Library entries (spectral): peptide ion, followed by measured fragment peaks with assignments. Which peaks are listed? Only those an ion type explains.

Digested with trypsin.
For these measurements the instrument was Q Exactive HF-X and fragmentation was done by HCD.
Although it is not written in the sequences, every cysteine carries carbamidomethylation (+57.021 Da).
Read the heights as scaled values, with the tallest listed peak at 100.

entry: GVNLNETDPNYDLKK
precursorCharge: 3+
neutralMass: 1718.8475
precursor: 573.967
(102.057,37) immonium E;(129.104,100) a2+;(130.088,13) y1-NH3+;(147.115,28) y1+;(157.099,23) b2+;(271.143,18) b3+;(439.249,23) y7++;(668.831,10) y11++;
(782.396,7) y13++;(877.489,31) y7+;(992.516,9) y8+;(1093.568,10) y9+
Confidence: high, 99%